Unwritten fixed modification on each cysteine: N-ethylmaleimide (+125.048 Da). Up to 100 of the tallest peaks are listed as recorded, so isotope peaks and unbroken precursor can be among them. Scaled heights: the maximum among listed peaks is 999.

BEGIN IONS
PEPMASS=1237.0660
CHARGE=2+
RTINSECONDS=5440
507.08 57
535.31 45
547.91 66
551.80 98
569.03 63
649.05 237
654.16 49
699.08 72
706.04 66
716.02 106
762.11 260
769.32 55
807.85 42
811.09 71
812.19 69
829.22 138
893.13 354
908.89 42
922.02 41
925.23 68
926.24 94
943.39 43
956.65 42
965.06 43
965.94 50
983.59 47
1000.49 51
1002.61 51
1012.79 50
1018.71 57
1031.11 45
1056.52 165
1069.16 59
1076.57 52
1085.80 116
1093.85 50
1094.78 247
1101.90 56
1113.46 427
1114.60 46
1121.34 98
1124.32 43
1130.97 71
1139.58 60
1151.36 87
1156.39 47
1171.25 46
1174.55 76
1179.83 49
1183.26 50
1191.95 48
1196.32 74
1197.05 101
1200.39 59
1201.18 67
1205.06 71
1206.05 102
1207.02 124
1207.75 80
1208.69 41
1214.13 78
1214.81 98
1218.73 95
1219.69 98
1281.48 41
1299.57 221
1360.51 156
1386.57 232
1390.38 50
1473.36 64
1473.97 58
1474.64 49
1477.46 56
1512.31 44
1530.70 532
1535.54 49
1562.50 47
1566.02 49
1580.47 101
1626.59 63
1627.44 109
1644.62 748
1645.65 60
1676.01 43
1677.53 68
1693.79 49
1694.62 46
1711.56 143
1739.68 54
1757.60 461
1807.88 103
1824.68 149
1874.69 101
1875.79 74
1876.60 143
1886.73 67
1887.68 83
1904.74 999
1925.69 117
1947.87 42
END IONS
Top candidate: NGLQGVFINGSSGEGYMLTEDER (confidence 0.99)
Modifications: none | Monoisotopic mass: 2472.1227 Da | Mass error: -2.1 ppm | Intensity explained: 66% | Bonds covered: 15 of 22 | Neutral mass: 2472.117 Da
Peak annotations: 547.91 y4; 569.03 b6; 649.05 y5; 699.08 b7-17; 716.02 b7; 762.11 y6; 829.22 b8; 893.13 y7; 925.23 b9-18; 926.24 b9-17; 943.39 b9; 1000.49 b10; 1056.52 y8; 1085.80 y20-18^2; 1094.78 y20^2; 1113.46 y9; 1114.60 y9 isotope; 1151.36 y21^2; 1156.39 b12-18; 1174.55 b12; 1281.48 y11-18; 1299.57 y11; 1360.51 b14; 1386.57 y12; 1473.36 y13; 1530.70 y14; 1562.50 b16-18; 1580.47 b16; 1626.59 y15-18; 1627.44 y15-17; 1644.62 y15; 1645.65 y15 isotope; 1711.56 b17; 1739.68 y16-18; 1757.60 y16; 1807.88 b18-17; 1824.68 b18; 1886.73 y17-18; 1887.68 y17-18 isotope; 1904.74 y17; 1925.69 b19

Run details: The digest was prepared with trypsin. MS/MS on Orbitrap Fusion Lumos, fragmentation by CID. Fragment masses are of low resolution, good to about 0.5 m/z.